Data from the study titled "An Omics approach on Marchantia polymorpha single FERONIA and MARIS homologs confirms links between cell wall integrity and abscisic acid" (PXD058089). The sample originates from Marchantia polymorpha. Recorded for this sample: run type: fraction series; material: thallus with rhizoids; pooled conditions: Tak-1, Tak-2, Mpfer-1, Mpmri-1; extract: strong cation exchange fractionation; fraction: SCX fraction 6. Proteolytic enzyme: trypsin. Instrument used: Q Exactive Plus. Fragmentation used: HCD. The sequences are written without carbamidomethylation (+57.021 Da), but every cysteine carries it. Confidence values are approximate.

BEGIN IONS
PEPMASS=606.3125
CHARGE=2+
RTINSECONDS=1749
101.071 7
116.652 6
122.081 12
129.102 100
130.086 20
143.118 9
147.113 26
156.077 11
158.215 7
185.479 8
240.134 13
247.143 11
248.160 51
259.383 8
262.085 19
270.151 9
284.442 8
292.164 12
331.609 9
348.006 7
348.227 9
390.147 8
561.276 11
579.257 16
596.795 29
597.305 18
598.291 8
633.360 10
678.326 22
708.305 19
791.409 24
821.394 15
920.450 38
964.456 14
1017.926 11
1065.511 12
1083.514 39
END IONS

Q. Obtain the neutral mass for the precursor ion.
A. Take the m/z, subtract 1.00728, multiply what remains by 2, and you get 1210.610 Da.

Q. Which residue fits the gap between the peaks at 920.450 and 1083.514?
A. Between the peaks lies a gap of 163.064, matching tyrosine (Y), for which the residue mass is 163.063.

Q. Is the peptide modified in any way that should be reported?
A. No, nothing to report.

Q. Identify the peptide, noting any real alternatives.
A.
* KYEIVSEDTK 0.99

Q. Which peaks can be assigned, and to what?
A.
m/z 129.102: y1-H2O
m/z 130.086: y1-NH3
m/z 147.113: y1
m/z 248.160: y2
m/z 292.164: b2
m/z 579.257: y5
m/z 597.305: parent-H2O++
m/z 633.360: b5
m/z 678.326: y6
m/z 791.409: y7
m/z 920.450: y8
m/z 964.456: b8
m/z 1065.511: b9
m/z 1083.514: y9

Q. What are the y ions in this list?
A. y1, y2, y5, y6, y7, y8 and y9.

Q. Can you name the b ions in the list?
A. b2, b5, b8 and b9.

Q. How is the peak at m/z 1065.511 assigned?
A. The peak at m/z 1065.511 is assigned to b9, which represents the first 9 residues (KYEIVSEDT), charge 1+.

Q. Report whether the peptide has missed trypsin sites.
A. 1 altogether: after K1.